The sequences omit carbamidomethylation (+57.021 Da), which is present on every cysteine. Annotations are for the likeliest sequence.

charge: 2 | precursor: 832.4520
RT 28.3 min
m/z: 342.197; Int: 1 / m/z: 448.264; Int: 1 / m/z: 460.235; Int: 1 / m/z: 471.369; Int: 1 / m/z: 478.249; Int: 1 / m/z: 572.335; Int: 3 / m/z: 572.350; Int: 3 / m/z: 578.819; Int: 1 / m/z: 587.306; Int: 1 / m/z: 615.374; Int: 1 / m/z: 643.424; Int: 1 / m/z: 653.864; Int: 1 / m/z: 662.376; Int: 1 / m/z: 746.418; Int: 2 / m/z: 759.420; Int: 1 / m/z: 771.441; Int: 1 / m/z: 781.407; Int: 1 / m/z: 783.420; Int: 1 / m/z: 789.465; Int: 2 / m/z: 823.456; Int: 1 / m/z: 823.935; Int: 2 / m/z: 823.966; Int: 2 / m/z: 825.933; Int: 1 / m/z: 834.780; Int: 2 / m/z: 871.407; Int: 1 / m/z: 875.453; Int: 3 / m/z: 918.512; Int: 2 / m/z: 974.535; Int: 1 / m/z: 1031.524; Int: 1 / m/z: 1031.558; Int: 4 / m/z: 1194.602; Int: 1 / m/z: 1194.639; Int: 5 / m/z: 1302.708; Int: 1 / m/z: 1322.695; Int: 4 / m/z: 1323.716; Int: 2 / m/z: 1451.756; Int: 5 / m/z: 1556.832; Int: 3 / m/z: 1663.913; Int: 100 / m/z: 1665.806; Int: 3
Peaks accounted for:
b3 342.20
y5 572.34
y7 746.42
b7-H2O 771.44
b7 789.47
precursor-H2O++ 823.46
precursor-NH3++ 823.94
y8 875.45
b8 918.51
y9 974.54
y10 1031.52
y11 1194.60
b12 1302.71
y12 1322.70
y13 1451.76
precursor 1663.91
Best candidate: VLEKYGVESSPINTK (99%)
PTMs: none
Molecular formula: C74H122N18O25
Calculated mass: 1662.8829 Da
Precursor error: +4.0 ppm
Cleavages seen: 9 of 14
Measured neutral mass: 1662.889 Da
Order not shown by the fragments: V1-L2, P11-I12, N13-K15

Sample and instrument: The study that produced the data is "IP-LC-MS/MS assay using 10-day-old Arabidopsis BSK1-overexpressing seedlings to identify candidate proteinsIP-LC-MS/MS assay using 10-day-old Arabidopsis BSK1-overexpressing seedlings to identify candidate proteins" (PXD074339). Organism of origin: Arabidopsis thaliana. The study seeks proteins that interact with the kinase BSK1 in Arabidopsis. Sample conditions: material: seedlings; time: 10 days; extract: anti-GFP immunoprecipitation. Proteolysis was carried out with trypsin. Peptides were fragmented with CID and the spectra were recorded on timsTOF Pro.